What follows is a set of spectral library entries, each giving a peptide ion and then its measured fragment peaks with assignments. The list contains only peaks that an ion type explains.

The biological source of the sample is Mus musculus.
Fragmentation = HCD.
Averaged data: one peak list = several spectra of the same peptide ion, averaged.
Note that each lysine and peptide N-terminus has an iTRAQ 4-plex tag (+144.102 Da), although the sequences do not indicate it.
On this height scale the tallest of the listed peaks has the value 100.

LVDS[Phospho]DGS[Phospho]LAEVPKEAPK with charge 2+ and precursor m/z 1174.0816
{145.1088, 27} "tag ion"
{230.1989, 9} "a1"
{258.1942, 25} "b1"
{291.2165, 19} "y1"
{298.1407, 3} "int(EAP)"
{357.2628, 16} "b2"
{370.2576, 5} "y2-H2O"
{388.2690, 88} "y2"
{459.3070, 30} "y3"
{472.2901, 47} "b3"
{499.3015, 7} "int(PKE)"
{541.3123, 12} "b4-H3PO4"
{542.3226, 4} "b4-H3PO4 13C"
{570.3387, 25} "y4-H2O"
{588.3495, 9} "y4"
{656.3384, 37} "b5-H3PO4"
{713.3582, 8} "b6-H3PO4"
{748.4360, 4} "y12-H3PO4²⁺"
{754.3115, 4} "b5"
{860.5402, 3} "y5"
{880.3539, 7} "b7-H3PO4"
{939.5947, 8} "y6-H2O"
{957.6006, 100} "y6"
{993.4365, 5} "b8-H3PO4"
{1056.6678, 18} "y7"
{1125.0927, 13} "prec-H3PO4²⁺"
{1167.7061, 5} "y8-H2O"
{1185.7068, 10} "y8"
{1256.7457, 9} "y9"
{1292.5981, 8} "b11-H3PO4"
{1369.8236, 5} "y10"
{1438.8422, 3} "y11-H3PO4"
{1495.8768, 11} "y12-H3PO4"
Reliability: confident

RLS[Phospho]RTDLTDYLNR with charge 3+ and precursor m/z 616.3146
{112.0873, 3} "immonium R-NH3"
{136.0758, 5} "immonium Y"
{145.1099, 1} "tag ion"
{158.0930, 2} "y1-NH3"
{175.1191, 10} "y1"
{272.1361, 3} "y2-NH3"
{289.1629, 2} "y2"
{301.2094, 1} "b1"
{320.2144, 2} "b4-H3PO4²⁺"
{402.2477, 3} "y3"
{428.2506, 22} "b6-H3PO4²⁺"
{477.2363, 2} "b6²⁺"
{484.7911, 1} "b7-H3PO4²⁺"
{565.3104, 18} "y4"
{575.3068, 1} "b8-H2O²⁺"
{583.6566, 100} "prec-H3PO4³⁺"
{592.8298, 20} "b9-H3PO4²⁺"
{633.8232, 1} "y10²⁺"
{641.8178, 1} "b9²⁺"
{668.3347, 1} "y11-H3PO4²⁺"
{674.3625, 4} "b10-H3PO4²⁺"
{680.3369, 5} "y5"
{724.8815, 4} "y12-H3PO4²⁺"
{730.9008, 2} "b11-H3PO4²⁺"
{781.3849, 6} "y6"
{787.9237, 4} "b12-H3PO4²⁺"
{894.4688, 12} "y7"
{1009.4893, 1} "y8"
{1110.5391, 1} "y9"
Reliability: probable

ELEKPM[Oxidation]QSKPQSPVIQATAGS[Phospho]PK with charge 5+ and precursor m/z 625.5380
{101.0714, 24} "immonium Q"
{102.0555, 6} "immonium E"
{145.0971, 7} "int(AT-CO)"
{145.1095, 17} "tag ion"
{155.0818, 7} "int(AT-H2O)"
{173.0925, 8} "int(AT)"
{194.6381, 14} "y2²⁺"
{226.1188, 8} "int(PQ)"
{229.1483, 16} "y3-H3PO4²⁺"
{242.1497, 8} "int(IQ)"
{257.6592, 29} "y4-H3PO4²⁺"
{291.2157, 28} "y1"
{388.2687, 89} "y2"
{457.2894, 9} "y3-H3PO4"
{514.3123, 62} "y4-H3PO4"
{582.3301, 6} "b11³⁺"
{585.3502, 24} "y5-H3PO4"
{611.3397, 23} "b12³⁺"
{612.2909, 9} "y4"
{622.3608, 6} "int(PQSPVI)"
{643.6896, 9} "b13³⁺"
{676.7120, 100} "b14³⁺"
{683.3217, 8} "y5"
{686.4006, 16} "y6-H3PO4"
{714.4070, 42} "b15³⁺"
{757.0928, 24} "b16³⁺"
{757.4297, 46} "y7-H3PO4"
{760.4374, 6} "b9²⁺"
{784.3785, 7} "y6"
{788.4836, 5} "b4"
{1014.5647, 19} "b14²⁺"
{1071.1053, 8} "b15²⁺"
{1071.6067, 14} "b15²⁺ 13C"
Reliability: confident

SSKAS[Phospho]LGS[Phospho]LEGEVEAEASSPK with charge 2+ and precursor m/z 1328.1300
{145.1088, 13} "tag ion"
{291.2155, 21} "y1"
{370.2587, 3} "y2-H2O"
{388.2686, 100} "y2"
{457.2910, 3} "y3-H2O"
{475.3006, 22} "y3"
{544.3240, 2} "y4-H2O"
{562.3329, 16} "y4"
{573.3616, 5} "b3-H2O"
{591.3741, 17} "b3"
{615.3612, 2} "y5-H2O"
{633.3705, 18} "y5"
{662.4089, 22} "b4"
{731.4314, 18} "b5-H3PO4"
{762.4139, 8} "y6"
{833.4528, 12} "y7"
{844.5129, 16} "b6-H3PO4"
{901.5381, 5} "b7-H3PO4"
{962.4946, 6} "y8"
{999.5054, 3} "b7"
{1061.5718, 6} "y9"
{1062.5615, 3} "y9 13C"
{1068.5354, 2} "b8-H3PO4"
{1190.6091, 3} "y10"
{1247.6326, 8} "y11"
{1279.1508, 23} "prec-H3PO4²⁺"
{1310.6638, 3} "b10-H3PO4"
{1376.6616, 3} "y12"
{1558.7725, 2} "y14-H3PO4"
{1615.8091, 5} "y15-H3PO4"
Reliability: probable